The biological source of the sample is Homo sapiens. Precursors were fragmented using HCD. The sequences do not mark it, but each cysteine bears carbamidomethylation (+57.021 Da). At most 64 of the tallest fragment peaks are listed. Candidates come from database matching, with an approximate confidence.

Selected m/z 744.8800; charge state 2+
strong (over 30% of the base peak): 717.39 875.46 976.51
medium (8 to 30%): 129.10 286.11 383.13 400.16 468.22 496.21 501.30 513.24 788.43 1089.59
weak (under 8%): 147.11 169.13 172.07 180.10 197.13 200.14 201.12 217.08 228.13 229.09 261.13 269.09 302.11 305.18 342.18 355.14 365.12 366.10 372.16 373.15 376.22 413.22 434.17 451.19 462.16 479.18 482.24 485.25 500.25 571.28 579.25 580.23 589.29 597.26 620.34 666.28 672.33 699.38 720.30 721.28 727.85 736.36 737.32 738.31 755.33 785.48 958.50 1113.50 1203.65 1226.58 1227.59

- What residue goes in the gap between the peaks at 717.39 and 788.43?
  Gap 71.04: alanine (A), residue mass 71.04.

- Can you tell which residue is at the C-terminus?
  The residue is lysine (K).

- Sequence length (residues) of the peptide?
  15 residues.

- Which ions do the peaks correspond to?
  m/z 147.11: y1 +K
m/z 305.18: y3 +SA
m/z 376.22: y4 +A
m/z 620.34: y6 +PF
m/z 717.39: y7 +P
m/z 788.43: y8 +A
m/z 875.46: y9 +S
m/z 976.51: y10 +T
m/z 1089.59: y11 +I
m/z 172.07: b2 +NG
m/z 286.11: b3 +N
m/z 400.16: b4 +N
m/z 513.24: b5 +I
m/z 129.10: y1-H2O
m/z 200.14: y2-H2O
m/z 201.12: y2-NH3
m/z 699.38: y7-H2O
m/z 958.50: y10-H2O
m/z 269.09: b3-NH3
m/z 383.13: b4-NH3
m/z 496.21: b5-NH3
m/z 597.26: b6-NH3
m/z 755.33: b8-NH3
m/z 372.16: a4
m/z 485.25: a5
m/z 736.36: p-NH3++
m/z 228.13: internal NI
m/z 229.09: internal NN
m/z 342.18: internal PPF
m/z 413.22: internal APPF
m/z 500.25: internal PPFAS

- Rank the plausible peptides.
  NGNNITSAPPFASAK (confidence 0.90)

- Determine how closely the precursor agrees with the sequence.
  The error is +5.8 ppm relative to the theoretical m/z of 744.8757.

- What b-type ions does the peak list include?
  b2, b3, b4 and b5.